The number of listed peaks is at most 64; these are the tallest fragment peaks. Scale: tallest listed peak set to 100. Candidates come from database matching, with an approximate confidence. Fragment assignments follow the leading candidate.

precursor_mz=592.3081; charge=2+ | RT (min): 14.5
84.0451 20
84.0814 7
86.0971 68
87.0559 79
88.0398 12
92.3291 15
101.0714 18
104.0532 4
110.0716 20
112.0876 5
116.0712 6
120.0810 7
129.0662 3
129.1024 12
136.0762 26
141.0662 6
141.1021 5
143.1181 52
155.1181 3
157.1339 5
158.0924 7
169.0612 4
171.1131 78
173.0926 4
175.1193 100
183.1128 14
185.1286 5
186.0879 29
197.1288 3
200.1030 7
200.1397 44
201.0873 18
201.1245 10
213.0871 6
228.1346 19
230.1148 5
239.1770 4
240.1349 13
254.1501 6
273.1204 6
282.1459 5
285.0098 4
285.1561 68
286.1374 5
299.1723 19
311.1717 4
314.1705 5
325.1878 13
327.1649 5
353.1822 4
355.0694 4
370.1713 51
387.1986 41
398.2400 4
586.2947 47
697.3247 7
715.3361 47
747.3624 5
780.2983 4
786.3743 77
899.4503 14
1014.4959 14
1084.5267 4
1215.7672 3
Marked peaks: y(1) +R at 175.1193, y(3) +PD at 387.1986, y(5) +AQ at 586.2947, y(6) +E at 715.3361, y(7) +A at 786.3743, y(8) +L at 899.4503, b(2) +VA at 171.1131, b(3) +N at 285.1561, b(4) +L at 398.2400, y(1)-17 at 158.0924, y(2)-17 at 273.1204, y(3)-17 at 370.1713, y(6)-18 at 697.3247, a(2) at 143.1181, internal LA-28 at 157.1339, internal AE-28 at 173.0926, internal LA at 185.1286, internal AN at 186.0879, internal AQ at 200.1030, internal NL-28 at 200.1397, internal AE at 201.0873, internal PD at 213.0871, internal NL at 228.1346, internal ANL at 299.1723, internal LAE at 314.1705, Imm-E-18 at 84.0451, Imm-L/I at 86.0971, Imm-N at 87.0559, Imm-D at 88.0398, Imm-Q at 101.0714, Imm-R-17 at 112.0876
Proposed peptides:
1. VANLAEAQPDR	99%
Error: +2.0 ppm
Intensity explained: 80%
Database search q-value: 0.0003

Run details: Protease for the digest: trypsin. Fragmentation method: HCD.